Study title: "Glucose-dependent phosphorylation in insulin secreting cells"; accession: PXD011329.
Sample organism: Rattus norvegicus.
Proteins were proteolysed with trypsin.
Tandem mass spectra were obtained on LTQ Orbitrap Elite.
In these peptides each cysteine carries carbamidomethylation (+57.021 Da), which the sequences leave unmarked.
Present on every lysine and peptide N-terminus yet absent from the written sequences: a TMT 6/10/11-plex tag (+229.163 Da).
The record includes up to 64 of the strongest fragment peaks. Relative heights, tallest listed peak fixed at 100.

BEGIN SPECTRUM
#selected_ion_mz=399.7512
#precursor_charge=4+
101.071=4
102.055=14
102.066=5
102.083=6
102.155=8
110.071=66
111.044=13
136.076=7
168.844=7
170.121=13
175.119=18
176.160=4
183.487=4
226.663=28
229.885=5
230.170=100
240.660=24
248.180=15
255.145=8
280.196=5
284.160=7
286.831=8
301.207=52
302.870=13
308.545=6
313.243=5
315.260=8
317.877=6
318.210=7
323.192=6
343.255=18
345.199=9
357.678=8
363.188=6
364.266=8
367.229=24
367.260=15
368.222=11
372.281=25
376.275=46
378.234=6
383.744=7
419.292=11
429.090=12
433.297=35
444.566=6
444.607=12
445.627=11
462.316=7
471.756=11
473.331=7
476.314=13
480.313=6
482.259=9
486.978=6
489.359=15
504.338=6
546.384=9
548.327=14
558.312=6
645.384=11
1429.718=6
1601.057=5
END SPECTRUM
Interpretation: IHKNPDGK
Certainty: 0.99
PTMs: only the fixed ones
Elemental formula: C63[13C]12H125N16[15N]3O18
Calculated mass: 1594.9764 Da
Matched intensity: 43%
Stretches of unproven order: none
Annotated peaks: 110.071 = H immonium, 230.170 = whole tag, 240.660 = b2 2+, 315.260 = a1, 317.877 = b4 3+, 318.210 = b4 3+ M+1, 323.192 = y4 2+, 343.255 = b1, 376.275 = y1, 419.292 = b3 2+, 433.297 = y2, 476.314 = b4 2+, 480.313 = b2, 548.327 = y3, 645.384 = y4